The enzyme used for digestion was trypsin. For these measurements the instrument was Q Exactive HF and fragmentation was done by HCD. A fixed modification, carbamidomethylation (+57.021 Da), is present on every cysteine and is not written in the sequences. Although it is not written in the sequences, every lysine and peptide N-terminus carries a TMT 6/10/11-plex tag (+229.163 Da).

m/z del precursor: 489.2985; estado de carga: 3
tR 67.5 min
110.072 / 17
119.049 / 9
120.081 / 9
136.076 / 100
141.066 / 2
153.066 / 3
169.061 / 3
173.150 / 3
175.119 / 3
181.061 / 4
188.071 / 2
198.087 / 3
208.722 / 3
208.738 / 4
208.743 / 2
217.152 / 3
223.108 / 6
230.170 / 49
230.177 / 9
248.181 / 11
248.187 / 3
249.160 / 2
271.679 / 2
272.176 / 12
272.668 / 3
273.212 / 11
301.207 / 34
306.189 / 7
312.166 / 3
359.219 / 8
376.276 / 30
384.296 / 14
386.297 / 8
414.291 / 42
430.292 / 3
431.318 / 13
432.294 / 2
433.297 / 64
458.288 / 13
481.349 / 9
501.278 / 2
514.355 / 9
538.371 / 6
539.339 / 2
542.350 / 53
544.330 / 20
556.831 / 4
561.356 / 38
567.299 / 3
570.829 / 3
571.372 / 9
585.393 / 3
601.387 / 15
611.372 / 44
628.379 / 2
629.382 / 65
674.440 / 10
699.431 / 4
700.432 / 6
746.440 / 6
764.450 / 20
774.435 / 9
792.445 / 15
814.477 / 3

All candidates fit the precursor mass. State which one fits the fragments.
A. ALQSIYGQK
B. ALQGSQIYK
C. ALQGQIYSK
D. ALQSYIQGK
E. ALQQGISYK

Option D: ALQSYIQGK. Match counts for b and y ions: 6 for A, 6 for B, 4 for C, 10 for D and 5 for E.

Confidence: 99%
Ions assigned:
- 136.076: imm. Y
- 217.152: y2(2+)
- 230.170: cleaved tag
- 272.668: y3-NH3(2+)
- 273.212: a1
- 301.207: b1
- 376.276: y1
- 386.297: a2
- 414.291: b2
- 433.297: y2
- 514.355: a3
- 542.350: b3
- 544.330: y3-NH3
- 561.356: y3
- 601.387: a4
- 611.372: b4-H2O
- 629.382: b4
- 674.440: y4
- 764.450: a5
- 774.435: b5-H2O
- 792.445: b5